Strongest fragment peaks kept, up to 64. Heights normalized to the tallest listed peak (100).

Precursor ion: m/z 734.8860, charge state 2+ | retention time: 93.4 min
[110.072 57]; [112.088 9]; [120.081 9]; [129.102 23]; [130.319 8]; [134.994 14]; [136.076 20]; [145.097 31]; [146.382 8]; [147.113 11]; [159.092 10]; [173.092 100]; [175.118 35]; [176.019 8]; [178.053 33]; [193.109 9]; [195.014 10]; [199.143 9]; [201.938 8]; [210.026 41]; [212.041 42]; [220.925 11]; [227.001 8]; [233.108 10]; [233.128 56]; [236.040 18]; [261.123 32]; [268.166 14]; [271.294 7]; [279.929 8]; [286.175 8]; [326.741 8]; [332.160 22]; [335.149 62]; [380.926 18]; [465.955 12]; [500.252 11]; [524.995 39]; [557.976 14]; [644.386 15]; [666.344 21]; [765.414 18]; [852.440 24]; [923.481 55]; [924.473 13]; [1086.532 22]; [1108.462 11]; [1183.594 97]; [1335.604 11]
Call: TAIPYASVMTMKR, probability 99%
Precursor error: -0.2 ppm | Bond coverage: 8 of 12 | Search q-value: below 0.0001 | From protein: Ribosomal protein L22p/L17e (LtaPh_2208300, A0A640KFR6) | Protein positions: 247-259 | Order not shown by the fragments: T1-A2, M9-K12
Labelled peaks:
112.09 → imm(R-NH3)
136.08 → imm(Y)
145.10 → a2+
173.09 → b2+
175.12 → y1+
268.17 → b3-H2O+
286.18 → b3+
332.16 → internal PYA
666.34 → y5+
765.41 → y6+
852.44 → y7+
923.48 → y8+
1086.53 → y9+
1183.59 → y10+

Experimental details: Species in the dataset: Leishmania tarentolae and Trypanosoma cruzi cruzi. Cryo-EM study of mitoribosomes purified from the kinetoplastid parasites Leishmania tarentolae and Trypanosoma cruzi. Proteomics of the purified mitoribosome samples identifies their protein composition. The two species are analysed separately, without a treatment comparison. Digested with trypsin. Fragmentation by HCD; spectra measured on Q Exactive.